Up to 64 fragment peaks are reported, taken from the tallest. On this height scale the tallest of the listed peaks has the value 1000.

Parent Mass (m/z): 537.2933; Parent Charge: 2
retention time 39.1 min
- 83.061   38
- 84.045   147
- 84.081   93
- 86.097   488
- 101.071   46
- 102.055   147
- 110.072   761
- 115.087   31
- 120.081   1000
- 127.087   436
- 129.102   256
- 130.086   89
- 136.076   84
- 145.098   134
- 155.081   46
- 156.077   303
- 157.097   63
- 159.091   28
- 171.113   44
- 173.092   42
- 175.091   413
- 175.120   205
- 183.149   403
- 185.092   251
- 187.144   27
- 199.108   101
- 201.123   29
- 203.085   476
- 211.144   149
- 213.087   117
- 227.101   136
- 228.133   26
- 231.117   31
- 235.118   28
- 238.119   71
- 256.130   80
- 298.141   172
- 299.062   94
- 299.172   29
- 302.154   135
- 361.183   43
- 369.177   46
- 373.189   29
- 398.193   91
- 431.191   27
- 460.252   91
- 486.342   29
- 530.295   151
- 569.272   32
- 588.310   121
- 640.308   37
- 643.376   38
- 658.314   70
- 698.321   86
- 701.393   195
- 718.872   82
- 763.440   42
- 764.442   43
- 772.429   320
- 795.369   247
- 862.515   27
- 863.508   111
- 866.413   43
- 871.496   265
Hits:
* AMVALQVGER | 0.99
Modifications: none; Chemical formula: C45H80N14O14S; Theoretical neutral mass: 1072.5699 Da; Precursor mass error: +2.0 ppm; Neutral mass: 1072.572 Da
Fragment matches: 84.045 immonium E-18 | 86.097 immonium L/I | 101.071 immonium Q | 102.055 immonium E | 175.091 a2 | 175.120 y1 | 203.085 b2 | 302.154 b3 | 361.183 y3 | 373.189 b4 | 460.252 y4 | 588.310 y5 | 701.393 y6 | 772.429 y7 | 871.496 y8

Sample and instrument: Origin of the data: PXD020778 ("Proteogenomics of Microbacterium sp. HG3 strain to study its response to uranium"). The material is from Microbacterium sp. The study examines the proteome of Microbacterium sp. HG3 exposed to 10 µM uranyl nitrate compared with unexposed control cultures. Samples were taken 30 min, 4 h and 24 h after exposure, and spectra were searched against a protein database derived from the strain's complete genome. Recorded for this sample: strain: HG3. Digestion enzyme: trypsin. Mass spectrometer: Q Exactive HF.